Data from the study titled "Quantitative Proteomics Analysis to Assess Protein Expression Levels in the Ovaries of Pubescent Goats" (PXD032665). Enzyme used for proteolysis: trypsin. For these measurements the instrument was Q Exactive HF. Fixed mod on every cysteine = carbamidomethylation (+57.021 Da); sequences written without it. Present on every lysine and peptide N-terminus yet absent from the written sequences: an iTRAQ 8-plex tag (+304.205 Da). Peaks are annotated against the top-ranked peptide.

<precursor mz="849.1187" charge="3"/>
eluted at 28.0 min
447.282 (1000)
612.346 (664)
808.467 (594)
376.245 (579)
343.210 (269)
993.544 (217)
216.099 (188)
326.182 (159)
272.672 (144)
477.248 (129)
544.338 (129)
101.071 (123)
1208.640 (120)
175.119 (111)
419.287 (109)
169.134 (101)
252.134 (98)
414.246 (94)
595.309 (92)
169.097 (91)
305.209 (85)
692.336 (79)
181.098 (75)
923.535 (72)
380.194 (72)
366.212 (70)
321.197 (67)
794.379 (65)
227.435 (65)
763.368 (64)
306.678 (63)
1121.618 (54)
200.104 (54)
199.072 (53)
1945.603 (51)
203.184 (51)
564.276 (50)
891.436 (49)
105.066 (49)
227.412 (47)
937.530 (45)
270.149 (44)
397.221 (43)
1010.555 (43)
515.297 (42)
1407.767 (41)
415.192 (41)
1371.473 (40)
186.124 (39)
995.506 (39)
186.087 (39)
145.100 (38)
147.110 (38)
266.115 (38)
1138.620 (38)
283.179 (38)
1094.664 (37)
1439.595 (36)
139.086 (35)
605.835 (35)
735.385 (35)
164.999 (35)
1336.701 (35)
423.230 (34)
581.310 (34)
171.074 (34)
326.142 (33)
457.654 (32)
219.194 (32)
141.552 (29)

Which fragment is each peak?
y1 175.119, y3 343.210, y4 414.246, y5 515.297, y6 612.346, y6++ 306.678, y8 808.467, y10 993.544, y11 1121.618, y12 1208.640, y13 1336.701, b1 376.245, b2 447.282, b3 544.338, b7 923.535, b8 1010.555, b9 1138.620, y3-NH3 326.182, y4-NH3 397.221, y6-NH3 595.309, a2 419.287, int. AP 169.097, int. GQ 186.087, int. QA 200.104, int. QS 216.099, int. PPG 252.134, int. PPGQ 380.194, int. QSQA 415.192, int. PPPGQ 477.248, int. PPPGQS 564.276, imm Q 101.071

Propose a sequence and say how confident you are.
1. AAPPPGQSQAQSQGQPVPTAPAR - 0.99

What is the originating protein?
SWI/SNF related BAF chromatin remodeling complex subunit D3 (SMARCD3, A0A452G138), residues 72 to 94.

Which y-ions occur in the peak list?
y1, y3, y4, y5, y6, y8, y10, y11, y12 and y13.

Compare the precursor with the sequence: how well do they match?
Calculation gives m/z 849.1190, hence an error of -0.3 ppm.

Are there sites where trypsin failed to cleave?
No, none.